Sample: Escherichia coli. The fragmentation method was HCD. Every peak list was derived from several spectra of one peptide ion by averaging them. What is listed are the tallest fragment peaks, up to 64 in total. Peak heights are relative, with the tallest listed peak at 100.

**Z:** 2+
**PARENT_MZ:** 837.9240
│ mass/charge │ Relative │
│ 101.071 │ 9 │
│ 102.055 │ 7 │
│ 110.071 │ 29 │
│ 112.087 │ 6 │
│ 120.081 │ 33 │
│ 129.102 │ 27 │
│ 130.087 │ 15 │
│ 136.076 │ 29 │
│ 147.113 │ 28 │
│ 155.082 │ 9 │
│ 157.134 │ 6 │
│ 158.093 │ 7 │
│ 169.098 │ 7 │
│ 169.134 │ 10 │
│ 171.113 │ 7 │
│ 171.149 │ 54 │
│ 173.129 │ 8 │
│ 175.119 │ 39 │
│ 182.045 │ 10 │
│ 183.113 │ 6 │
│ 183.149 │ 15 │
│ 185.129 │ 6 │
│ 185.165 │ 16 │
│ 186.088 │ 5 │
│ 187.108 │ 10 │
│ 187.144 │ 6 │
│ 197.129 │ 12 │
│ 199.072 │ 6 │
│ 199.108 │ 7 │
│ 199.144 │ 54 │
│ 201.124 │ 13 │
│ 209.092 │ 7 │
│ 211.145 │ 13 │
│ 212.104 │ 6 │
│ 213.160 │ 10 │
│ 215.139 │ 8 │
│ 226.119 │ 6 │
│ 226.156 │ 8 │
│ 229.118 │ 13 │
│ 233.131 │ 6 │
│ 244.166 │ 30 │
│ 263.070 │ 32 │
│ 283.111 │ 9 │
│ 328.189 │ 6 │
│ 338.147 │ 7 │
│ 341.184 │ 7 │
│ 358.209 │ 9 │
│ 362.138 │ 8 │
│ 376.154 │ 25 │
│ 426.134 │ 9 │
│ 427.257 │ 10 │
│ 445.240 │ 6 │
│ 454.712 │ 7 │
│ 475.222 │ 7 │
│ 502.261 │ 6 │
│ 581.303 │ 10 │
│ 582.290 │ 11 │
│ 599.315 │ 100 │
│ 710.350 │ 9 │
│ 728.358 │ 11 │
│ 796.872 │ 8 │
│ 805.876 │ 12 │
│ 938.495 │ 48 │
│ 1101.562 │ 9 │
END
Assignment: VVIDM(ox)YPLEPGSNPK
Estimated confidence: 99%
Mods: oxidation on M5
Chemical formula: C75H119N17O24S
Intensity explained: 68%
Cleavages seen: 11 of 14
Protein: Elongation factor G (fusA, P0A6M8)
Location: 518-532
Order not shown by the fragments: I3-D4, P7-L8
What each peak is: 102.06 [imm. E]; 129.10 [y1-18]; 130.09 [y1-17]; 136.08 [imm. Y]; 147.11 [y1]; 155.08 [PG internal]; 171.15 [a2]; 183.15 [PL-28 internal]; 185.17 [VI-28 internal]; 199.14 [b2]; 201.12 [ID-28 internal]; 211.15 [PL internal]; 212.10 [NP internal]; 213.16 [VI internal]; 226.16 [y2-18]; 229.12 [ID internal]; 244.17 [y2]; 263.07 [DM(ox) internal]; 328.19 [VID internal]; 341.18 [y3-17]; 358.21 [y3]; 376.15 [IDM(ox) internal]; 426.13 [DM(ox)Y internal]; 427.26 [b4]; 445.24 [y4]; 475.22 [VIDM(ox) internal]; 502.26 [y5]; 581.30 [y6-18]; 582.29 [y6-17]; 599.32 [y6]; 710.35 [y7-18]; 728.36 [y7]; 938.50 [y9]; 1101.56 [y10]